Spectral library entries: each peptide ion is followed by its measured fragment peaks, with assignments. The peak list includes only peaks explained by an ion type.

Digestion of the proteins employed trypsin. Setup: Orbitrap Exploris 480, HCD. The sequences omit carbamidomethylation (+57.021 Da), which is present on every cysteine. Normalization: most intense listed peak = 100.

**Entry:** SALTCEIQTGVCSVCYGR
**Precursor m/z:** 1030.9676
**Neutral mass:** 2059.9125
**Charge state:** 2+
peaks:
131.081:4 <a2>
159.076:10 <b2>
175.118:10 <y1>
215.138:6 <int(LT)>
232.140:26 <y2>
262.085:9 <int(TC)>
272.160:20 <b3>
290.080:14 <int(CE)>
355.199:11 <b4-H2O>
373.208:20 <b4>
375.168:4 <int(LTC)>
391.128:22 <int(TCE)>
395.203:16 <y3>
403.164:7 <int(CEI)>
504.210:21 <int(LTCE)>
515.229:9 <b5-H2O>
533.237:7 <b5>
555.233:48 <y4>
634.289:7 <a6>
644.271:24 <b6-H2O>
654.303:11 <y5>
662.280:35 <b6>
741.333:26 <y6>
747.365:8 <a7>
757.353:14 <b7-H2O>
775.364:20 <b7>
885.410:5 <b8-H2O>
901.365:58 <y7>
1000.436:17 <y8>
1004.471:10 <b9>
1057.454:87 <y9>
1158.502:88 <y10>
1269.539:21 <y11-NH3>
1286.560:100 <y11>
1399.644:41 <y12>
1528.689:20 <y13>
1688.718:20 <y14>
END
Reliability: high, 99%

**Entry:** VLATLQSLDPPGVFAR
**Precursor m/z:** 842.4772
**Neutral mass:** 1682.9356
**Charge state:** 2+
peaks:
101.071:6 <immonium Q>
120.081:5 <immonium F>
157.134:8 <int(LA-CO)>
175.119:6 <y1>
185.128:8 <int(LA)>
185.165:6 <a2>
213.087:3 <int(DP)>
213.160:10 <b2>
215.140:3 <int(TL)>
242.150:4 <int(LQ)>
254.150:3 <int(PGV)>
284.197:5 <b3>
367.234:8 <b4-H2O>
385.244:8 <b4>
393.224:3 <y3>
498.329:4 <b5>
646.365:4 <y6>
743.420:100 <y7>
858.444:12 <y8>
941.532:4 <b9>
971.532:8 <y9>
1058.564:18 <y10>
1169.595:4 <y11-NH3>
1186.618:14 <y11>
1299.706:5 <y12>
1400.755:4 <y13>
1471.796:3 <y14>
END
Reliability: high, 99%